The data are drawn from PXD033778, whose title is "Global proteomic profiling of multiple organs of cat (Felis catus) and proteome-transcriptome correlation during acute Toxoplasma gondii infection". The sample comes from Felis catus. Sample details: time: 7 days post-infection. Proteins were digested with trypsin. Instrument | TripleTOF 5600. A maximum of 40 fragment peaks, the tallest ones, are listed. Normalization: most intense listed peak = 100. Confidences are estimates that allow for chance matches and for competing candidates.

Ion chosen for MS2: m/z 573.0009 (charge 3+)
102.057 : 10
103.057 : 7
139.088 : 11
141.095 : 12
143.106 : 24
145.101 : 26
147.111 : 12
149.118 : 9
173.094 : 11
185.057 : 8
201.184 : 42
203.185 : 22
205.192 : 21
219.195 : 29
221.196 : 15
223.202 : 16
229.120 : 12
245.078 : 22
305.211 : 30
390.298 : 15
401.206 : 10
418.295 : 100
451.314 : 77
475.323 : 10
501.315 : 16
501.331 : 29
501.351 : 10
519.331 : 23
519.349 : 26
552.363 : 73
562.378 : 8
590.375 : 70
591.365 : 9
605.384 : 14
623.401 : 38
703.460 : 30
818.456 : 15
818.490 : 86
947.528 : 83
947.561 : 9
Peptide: (itraq8)-ITALDEFATK(itraq8)
Conf.: very strong, 99%
Close rivals: nothing close
Modifications: an iTRAQ 8-plex tag on the N-terminus and an iTRAQ 8-plex tag on K10
Formula: C64[13C]14H129N17[15N]2O23
Monoisotopic mass: 1715.9919 Da
Precursor mass error: -6.4 ppm
Intensity explained: 62%
Bond coverage: 9 of 9
Precursor neutral mass: 1715.981 Da
Residues the ladder does not order: none
Annotated peaks:
451.314  y1+
552.363  y2+
623.401  y3+
418.295  b1+
519.349  b2+
590.375  b3+
703.460  b4+
818.490  b5+
947.528  b6+
605.384  y3-H2O+
501.331  b2-H2O+
390.298  a1+
562.378  a3+
305.211  cleaved tag